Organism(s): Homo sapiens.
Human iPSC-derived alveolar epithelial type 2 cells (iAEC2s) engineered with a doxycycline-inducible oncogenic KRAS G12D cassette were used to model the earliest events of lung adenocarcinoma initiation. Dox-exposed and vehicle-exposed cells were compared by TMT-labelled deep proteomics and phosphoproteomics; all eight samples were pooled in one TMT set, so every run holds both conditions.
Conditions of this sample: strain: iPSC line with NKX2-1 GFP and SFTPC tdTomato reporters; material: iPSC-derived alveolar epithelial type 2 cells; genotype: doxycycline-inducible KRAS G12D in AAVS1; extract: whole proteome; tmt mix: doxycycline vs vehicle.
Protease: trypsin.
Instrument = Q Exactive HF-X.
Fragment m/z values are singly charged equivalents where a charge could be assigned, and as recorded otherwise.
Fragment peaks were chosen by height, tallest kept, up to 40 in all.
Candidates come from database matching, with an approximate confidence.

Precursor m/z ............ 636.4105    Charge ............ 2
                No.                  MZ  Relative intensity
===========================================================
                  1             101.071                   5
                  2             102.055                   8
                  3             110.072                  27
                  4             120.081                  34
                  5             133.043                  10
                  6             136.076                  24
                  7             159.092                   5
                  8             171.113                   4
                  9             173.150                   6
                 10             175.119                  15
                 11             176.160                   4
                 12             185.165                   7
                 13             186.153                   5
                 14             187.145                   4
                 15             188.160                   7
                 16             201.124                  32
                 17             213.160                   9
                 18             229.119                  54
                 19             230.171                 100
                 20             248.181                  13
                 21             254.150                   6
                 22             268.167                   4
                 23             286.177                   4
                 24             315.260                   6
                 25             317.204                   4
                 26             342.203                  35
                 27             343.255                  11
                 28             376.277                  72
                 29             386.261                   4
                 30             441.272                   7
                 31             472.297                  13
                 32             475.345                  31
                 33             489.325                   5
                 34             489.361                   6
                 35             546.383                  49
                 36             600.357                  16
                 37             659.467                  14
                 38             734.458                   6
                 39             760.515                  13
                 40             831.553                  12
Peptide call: DLIVATIAVK[TMT6plex] - 0.99
Mods: a TMT 6/10/11-plex tag on K10; Molecular formula: C56[13C]4H107N12[15N]O16; Theoretical neutral mass: 1270.8063 Da; Matched intensity: 65%; Bond coverage: 8 of 9; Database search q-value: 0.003; Source protein: Bifunctional purine biosynthesis protein ATIC (ATIC, P31939); Protein positions: 417-426; Precursor neutral mass: 1270.806 Da
Ion assignments:
171.113,int VA
185.165,int IV-CO
201.124,a2+
213.160,int IV
229.119,b2+
230.171,intact tag
268.167,int ATI-H2O
286.177,int ATI
342.203,b3+
376.277,y1+
441.272,b4+
475.345,y2+
546.383,y3+
659.467,y4+
760.515,y5+
831.553,y6+